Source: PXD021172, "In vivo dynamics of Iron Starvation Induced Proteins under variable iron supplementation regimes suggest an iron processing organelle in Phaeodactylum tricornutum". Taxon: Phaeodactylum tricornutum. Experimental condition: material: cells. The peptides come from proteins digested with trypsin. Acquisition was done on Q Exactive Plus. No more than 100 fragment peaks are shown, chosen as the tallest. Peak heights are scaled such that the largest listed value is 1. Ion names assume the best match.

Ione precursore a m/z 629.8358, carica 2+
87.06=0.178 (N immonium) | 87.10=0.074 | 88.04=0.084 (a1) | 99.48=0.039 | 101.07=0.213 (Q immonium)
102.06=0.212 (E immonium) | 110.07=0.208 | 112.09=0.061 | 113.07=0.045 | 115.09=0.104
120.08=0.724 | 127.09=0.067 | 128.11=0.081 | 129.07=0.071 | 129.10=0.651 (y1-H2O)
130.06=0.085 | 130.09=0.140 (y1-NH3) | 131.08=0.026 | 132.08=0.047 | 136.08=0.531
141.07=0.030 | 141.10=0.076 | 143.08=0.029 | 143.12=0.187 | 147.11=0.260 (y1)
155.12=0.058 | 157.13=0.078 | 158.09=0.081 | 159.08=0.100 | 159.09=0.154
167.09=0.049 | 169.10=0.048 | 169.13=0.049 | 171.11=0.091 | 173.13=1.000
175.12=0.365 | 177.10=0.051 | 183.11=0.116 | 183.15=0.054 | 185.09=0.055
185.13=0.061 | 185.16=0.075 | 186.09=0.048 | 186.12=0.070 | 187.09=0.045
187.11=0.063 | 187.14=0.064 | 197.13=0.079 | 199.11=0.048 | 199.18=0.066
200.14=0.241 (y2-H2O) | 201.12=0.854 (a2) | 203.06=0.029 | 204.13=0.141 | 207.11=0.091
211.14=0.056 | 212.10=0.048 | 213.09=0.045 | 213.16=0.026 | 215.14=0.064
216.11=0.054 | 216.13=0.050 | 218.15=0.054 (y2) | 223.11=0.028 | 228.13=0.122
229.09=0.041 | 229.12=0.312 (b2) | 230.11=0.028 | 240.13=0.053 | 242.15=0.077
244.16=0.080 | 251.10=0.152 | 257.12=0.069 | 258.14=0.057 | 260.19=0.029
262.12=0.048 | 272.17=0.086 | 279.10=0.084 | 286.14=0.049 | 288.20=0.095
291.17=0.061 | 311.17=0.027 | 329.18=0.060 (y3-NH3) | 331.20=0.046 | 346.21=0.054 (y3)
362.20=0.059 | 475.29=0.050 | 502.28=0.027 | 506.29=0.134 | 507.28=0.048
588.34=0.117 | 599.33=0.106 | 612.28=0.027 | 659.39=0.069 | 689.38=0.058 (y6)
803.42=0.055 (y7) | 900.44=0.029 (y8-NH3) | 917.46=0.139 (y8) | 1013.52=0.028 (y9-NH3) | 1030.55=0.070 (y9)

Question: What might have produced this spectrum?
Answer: DILNNTLEQAK
Probability: 99%

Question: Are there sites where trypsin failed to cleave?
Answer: No site was missed.

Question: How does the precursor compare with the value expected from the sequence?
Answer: Taking 629.8355 as the calculated m/z, the error equals +0.4 ppm.

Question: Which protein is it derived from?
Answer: MSP domain-containing protein (PTTT1_LOCUS19357, A0A8J9S404), residues 168 to 178.